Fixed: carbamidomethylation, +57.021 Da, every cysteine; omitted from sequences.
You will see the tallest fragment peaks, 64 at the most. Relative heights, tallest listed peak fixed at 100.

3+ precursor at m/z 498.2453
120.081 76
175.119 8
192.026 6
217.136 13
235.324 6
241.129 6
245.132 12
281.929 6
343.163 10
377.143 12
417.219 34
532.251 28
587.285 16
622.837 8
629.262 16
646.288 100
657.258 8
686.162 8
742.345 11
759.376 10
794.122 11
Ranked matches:
1. MLLNDFLNDQNR (prob. 0.99)
Modifications: none; Monoisotopic mass: 1491.7140 Da; Precursor mass error: +0.0 ppm; Backbone bonds with an ion: 7 of 11; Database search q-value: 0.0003; Taxon: Homo sapiens; Precursor neutral mass: 1491.714 Da
Ion assignments:
ion	m/z
y1	175.119
y3	417.219
y4	532.251
y5	646.288
y6	759.376
b2	245.132
b5	587.285
y5-NH3	629.262
y6-NH3	742.345
a2	217.136
internal LND	343.163
internal NDF	377.143
imm. F	120.081

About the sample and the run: Species sampled: Homo sapiens. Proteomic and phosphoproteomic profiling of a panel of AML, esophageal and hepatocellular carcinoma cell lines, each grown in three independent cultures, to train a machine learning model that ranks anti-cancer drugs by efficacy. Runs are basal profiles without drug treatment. Proteins were subjected to digestion with trypsin. Analysis was carried out on Q Exactive Plus.